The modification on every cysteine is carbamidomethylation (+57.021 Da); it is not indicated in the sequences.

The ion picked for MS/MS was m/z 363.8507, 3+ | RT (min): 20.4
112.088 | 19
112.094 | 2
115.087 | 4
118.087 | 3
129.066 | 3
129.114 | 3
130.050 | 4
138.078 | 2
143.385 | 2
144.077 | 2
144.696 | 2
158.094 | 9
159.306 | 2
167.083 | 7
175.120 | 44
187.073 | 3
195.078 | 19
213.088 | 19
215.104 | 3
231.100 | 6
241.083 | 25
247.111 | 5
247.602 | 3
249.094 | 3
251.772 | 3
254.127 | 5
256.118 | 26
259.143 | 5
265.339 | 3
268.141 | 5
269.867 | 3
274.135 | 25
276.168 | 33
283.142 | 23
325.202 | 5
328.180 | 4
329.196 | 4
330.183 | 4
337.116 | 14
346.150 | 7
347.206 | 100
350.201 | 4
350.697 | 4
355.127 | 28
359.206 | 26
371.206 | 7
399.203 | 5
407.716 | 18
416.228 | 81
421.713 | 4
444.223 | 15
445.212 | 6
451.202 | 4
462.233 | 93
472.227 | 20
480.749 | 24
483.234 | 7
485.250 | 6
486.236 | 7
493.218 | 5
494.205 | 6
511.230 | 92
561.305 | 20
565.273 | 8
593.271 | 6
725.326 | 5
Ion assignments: 175.120 y1 +R, 276.168 y2 +T, 347.206 y3 +A, 462.233 y4 +D, 561.305 y5 +V, 359.206 y6²⁺ +R, 416.228 y7²⁺ +N, 480.749 y8²⁺ +E, 158.094 y1-NH3, 259.143 y2-NH3, 329.196 y3-H2O, 330.183 y3-NH3, 444.223 y4-H2O, 445.212 y4-NH3, 350.201 y6-H2O²⁺, 350.697 y6-NH3²⁺, 407.716 y7-NH3²⁺, 241.083 b2-H2O, 355.127 b3-H2O, 511.230 b4-H2O, 256.118 b4-H2O²⁺, 725.326 b6-H2O, 231.100 a2, 187.073 int DA, 215.104 int VD, 371.206 int RVD, 485.250 int NRVD, 112.088 Imm-R-NH3, 129.114 Imm-R
Sequence: EENRVDATR (near certain, 99%)
Calculated monoisotopic mass: 1088.5210 Da
Species: Homo sapiens
Observed mass: 1088.530 Da

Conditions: Sample organism: Homo sapiens. The protease used was trypsin. For these spectra the fragmentation method was HCD.